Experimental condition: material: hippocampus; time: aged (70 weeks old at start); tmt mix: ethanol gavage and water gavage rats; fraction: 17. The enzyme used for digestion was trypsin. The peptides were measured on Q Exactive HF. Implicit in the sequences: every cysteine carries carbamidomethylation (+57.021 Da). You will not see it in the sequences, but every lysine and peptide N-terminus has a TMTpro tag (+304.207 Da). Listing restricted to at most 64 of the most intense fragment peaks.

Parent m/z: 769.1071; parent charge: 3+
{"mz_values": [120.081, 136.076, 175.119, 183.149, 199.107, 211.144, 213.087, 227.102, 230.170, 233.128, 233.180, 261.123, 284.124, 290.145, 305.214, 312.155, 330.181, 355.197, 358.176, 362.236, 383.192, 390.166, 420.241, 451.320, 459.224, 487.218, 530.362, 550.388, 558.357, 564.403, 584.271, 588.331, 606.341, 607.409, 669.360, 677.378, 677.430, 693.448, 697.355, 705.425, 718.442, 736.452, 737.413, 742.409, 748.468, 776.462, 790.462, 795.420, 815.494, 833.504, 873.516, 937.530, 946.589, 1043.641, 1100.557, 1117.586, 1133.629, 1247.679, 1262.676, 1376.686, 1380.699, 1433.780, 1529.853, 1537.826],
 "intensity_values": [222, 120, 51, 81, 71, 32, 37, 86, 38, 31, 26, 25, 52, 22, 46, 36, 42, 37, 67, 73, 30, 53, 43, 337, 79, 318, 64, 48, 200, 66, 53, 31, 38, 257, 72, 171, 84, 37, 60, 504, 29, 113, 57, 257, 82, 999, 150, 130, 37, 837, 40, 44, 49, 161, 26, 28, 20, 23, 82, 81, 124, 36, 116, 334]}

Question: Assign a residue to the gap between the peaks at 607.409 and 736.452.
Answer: A gap of 129.043 fits glutamate (E), residue mass 129.043.

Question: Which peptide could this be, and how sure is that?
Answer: GPVFAPPYEPLPEGVK
Conf.: confident

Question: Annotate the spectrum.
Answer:
451.320	y(1) +K
550.388	y(2) +V
607.409	y(3) +G
736.452	y(4) +E
833.504	y(5) +P
946.589	y(6) +L
1043.641	y(7) +P
1529.853	y(11)
362.236	b(1) +G
558.357	b(3) +PV
705.425	b(4) +F
776.462	b(5) +A
873.516	b(6) +P
1133.629	b(8) +PY
1262.676	b(9) +E
718.442	y(4)-H2O
815.494	y(5)-H2O
530.362	a(3)
677.430	a(4)
748.468	a(5)
183.149	PL-CO internal
199.107	EP-CO internal
211.144	PL internal
227.102	EP internal
233.128	PY-CO internal
261.123	PY internal
284.124	PEG internal
358.176	PPY internal
383.192	PEGV internal
390.166	PYE internal
487.218	PPYE internal
584.271	PPYEP internal
697.355	PPYEPL internal
120.081	imm. F
136.076	imm. Y
305.214	intact tag
Likely interfering peptide: DLFDPIIEDR, charge 2, m/z 768.91; its peaks: y(1) 175.119, y(2) 290.145, y(6) 742.409, b(4) 795.420, y(9) 1117.586, b(8) 1247.679